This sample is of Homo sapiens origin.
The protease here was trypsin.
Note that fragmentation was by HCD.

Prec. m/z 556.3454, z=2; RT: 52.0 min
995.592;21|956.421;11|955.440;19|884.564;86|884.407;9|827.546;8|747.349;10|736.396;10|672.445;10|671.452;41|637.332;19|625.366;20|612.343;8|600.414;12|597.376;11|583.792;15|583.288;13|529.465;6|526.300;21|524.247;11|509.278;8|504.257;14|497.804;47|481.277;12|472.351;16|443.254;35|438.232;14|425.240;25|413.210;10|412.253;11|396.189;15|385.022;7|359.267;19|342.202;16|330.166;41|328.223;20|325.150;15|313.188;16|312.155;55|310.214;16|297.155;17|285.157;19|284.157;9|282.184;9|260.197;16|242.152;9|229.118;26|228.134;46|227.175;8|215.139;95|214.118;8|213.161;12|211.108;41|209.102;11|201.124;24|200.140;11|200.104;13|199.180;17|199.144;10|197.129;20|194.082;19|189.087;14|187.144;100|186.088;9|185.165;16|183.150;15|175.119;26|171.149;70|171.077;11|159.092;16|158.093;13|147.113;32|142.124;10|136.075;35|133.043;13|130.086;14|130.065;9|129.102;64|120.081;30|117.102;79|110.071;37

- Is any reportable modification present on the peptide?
  None to report.

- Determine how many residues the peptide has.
  Residue count: 11.

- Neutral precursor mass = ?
  Result 1110.676 Da; calc: (m/z − 1.00728) × 2.

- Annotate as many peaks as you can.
  147.113 → y1
260.197 → y2
359.267 → y3
472.351 → y4
600.414 → y5
671.452 → y6
827.546 → y8
884.564 → y9
228.134 → b2
285.157 → b3
129.102 → y1-18
130.086 → y1-17
995.592 → y10-17
211.108 → b2-17
325.150 → b4-17
736.396 → b8-17
200.140 → a2
214.118 → internal GGV
313.188 → internal AQL

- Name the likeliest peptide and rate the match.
  VQGGVAQLVIK [confident]

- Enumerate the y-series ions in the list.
  y1, y2, y3, y4, y5, y6, y8 and y9.